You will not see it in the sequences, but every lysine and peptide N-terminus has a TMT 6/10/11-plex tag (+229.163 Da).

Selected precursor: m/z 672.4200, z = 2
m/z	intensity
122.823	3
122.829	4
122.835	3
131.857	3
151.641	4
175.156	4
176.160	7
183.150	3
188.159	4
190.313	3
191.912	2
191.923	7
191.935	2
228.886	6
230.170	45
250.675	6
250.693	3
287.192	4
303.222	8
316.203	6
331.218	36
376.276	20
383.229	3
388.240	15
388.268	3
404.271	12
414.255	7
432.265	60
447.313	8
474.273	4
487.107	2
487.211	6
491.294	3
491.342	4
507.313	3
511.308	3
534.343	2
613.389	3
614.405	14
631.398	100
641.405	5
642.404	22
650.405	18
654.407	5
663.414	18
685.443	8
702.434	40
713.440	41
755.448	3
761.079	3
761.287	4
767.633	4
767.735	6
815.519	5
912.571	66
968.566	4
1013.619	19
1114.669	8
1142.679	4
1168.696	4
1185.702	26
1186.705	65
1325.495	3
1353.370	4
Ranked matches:
#1 TTPIAPSAK | 99%
Modifications: only the fixed ones | Precursor error: +2.1 ppm | Bond coverage: 8 of 8 | Measured neutral mass: 1342.825 Da
Interpreted peaks: y1 +K 376.276; y2 +A 447.313; y3 +S 534.343; y4 +P 631.398; y4^2+ 316.203; y5 +A 702.434; y6 +I 815.519; y7 +P 912.571; y8 +T 1013.619; y8^2+ 507.313; b1 +T 331.218; b2 +T 432.265; b4 +PI 642.404; b5 +A 713.440; b8 +PSA 968.566; y4-18 613.389; b2-18 414.255; b3-18 511.308; a1 303.222; a2 404.271; a4 614.405; a5 685.443; prec-18^2+ 663.414; internal-TPIA 383.229; whole tag 230.170

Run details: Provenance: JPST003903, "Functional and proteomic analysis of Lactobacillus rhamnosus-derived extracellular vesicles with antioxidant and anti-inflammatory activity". Derived from Lacticaseibacillus rhamnosus. The study compares the proteomes of naturally secreted extracellular vesicles (EVs) and artificially generated cell-derived vesicles (CDVs) from a water kefir isolate of Lactobacillus rhamnosus. The vesicle types were also compared in antioxidant and anti-inflammatory cell assays. Six samples were TMT 6-plex labelled and pooled into one LC-MS/MS run. Sample details: strain: BS-Pro-8 (KCTC 15876BP); material: bacterial vesicles (extracellular vesicles and cell-derived vesicles, pooled); method: TMT 6-plex, nano-LC C18, Orbitrap Exploris 480; tmt channels: extracellular vesicles and cell-derived vesicles. Digestion: trypsin. MS/MS fragmentation: HCD.